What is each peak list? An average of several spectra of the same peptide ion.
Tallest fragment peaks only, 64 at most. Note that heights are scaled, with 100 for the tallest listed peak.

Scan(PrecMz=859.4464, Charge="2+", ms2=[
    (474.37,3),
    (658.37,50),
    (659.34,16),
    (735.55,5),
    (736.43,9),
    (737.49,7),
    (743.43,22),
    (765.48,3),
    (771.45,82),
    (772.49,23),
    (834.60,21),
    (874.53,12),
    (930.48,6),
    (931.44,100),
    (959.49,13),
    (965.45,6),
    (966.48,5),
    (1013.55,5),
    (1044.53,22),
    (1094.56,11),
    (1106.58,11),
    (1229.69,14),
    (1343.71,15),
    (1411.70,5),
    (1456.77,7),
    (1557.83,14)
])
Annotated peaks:
y5: 743.43
y7++ +GM[Oxidation]: 474.37
b5: 658.37
b6 +I: 771.45
y7-NH3: 930.48
a9: 1094.56
b5 isotope: 659.34
b6 isotope: 772.49
Suggested sequence: [iTRAQ4plex]-TINANIGM[Oxidation]FGTM[Oxidation]K[iTRAQ4plex]
Match probability: 90%
Theoretical neutral mass: 1716.8782 Da
Matched intensity: 44%
Cleavages seen: 3 of 12
Species: Arabidopsis thaliana
Stretches of unproven order: T1-N5, G7-M8, F9-K13

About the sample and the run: The analysed material came from Arabidopsis thaliana. Fragment ions were generated by CID. The fragment scans are low resolution (about ±0.5 m/z).